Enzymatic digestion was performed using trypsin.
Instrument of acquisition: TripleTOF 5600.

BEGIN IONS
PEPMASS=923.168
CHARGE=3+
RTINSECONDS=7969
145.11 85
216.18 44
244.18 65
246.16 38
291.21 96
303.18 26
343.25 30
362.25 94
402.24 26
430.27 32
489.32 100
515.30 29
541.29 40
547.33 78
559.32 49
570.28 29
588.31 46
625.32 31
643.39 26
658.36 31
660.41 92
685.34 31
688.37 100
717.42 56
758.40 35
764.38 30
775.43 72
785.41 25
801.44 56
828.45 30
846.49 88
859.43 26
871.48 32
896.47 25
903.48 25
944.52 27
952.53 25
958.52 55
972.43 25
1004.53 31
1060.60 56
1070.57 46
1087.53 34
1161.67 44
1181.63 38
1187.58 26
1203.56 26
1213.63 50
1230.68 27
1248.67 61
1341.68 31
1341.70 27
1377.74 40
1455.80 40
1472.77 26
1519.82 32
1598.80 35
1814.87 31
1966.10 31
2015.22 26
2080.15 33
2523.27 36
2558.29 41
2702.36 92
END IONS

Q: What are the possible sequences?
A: [iTRAQ4plex]-VVSEEIGM[Oxidation]K[iTRAQ4plex]LESTTLADLGQAK[iTRAQ4plex]
Match probability: 99%

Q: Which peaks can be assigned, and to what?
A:
y1 +K[iTRAQ4plex]	291.21
y2 +A	362.25
y4 +GQ	547.33
y5 +L	660.41
y6 +D	775.43
y7 +A	846.49
y9 +TL	1060.60
y10 +T	1161.67
y11 +S	1248.67
y12 +E	1377.74
y17	2080.15
b1 +[iTRAQ4plex]-V	244.18
b2 +V	343.25
b3 +S	430.27
b4 +E	559.32
b5 +E	688.37
b6 +I	801.44
b11	1519.82
y5-NH3	643.39
y6-NH3	758.40
y11-H2O	1230.68
b14-NH3 2+	896.47
b15-H2O 2+	952.53
a1	216.18
intact tag	145.11

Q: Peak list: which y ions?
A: y1, y2, y4, y5, y6, y7, y9, y10, y11, y12 and y17.

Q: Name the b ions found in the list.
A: b1, b2, b3, b4, b5, b6 and b11.

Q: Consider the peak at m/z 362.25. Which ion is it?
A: The annotation at m/z 362.25 is y2, which stands for the last 2 residues (AK), charge 1+.